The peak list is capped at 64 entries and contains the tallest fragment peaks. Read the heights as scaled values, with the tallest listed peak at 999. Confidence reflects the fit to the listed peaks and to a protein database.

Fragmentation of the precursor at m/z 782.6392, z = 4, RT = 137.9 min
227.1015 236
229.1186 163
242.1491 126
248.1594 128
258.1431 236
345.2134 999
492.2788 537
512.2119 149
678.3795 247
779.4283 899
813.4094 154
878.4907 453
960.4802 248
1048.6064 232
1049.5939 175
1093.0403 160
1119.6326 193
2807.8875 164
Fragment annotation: [(227.1015, "int. EP"), (229.1186, "int. VE"), (242.1491, "int. AGL"), (248.1594, "y2"), (345.2134, "y3"), (492.2788, "y4"), (678.3795, "y6"), (779.4283, "y7"), (878.4907, "y8"), (1048.6064, "y10"), (1119.6326, "y11")]
Best hit: MMGDGFAVEPENGNIYSPVAGLVTSVFPTK
Est. probability: 90%
Precursor error: +7.5 ppm
Intensity explained: 77%
Bonds covered: 8 of 29
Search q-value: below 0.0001
Observed mass: 3126.528 Da
Stretches of unproven order: M1-V19, G21-L22, S25-V26, T29-K30

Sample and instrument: The biological source of the sample is Streptococcus mutans serotype C. Protease: trypsin. For these measurements the instrument was Q Exactive HF.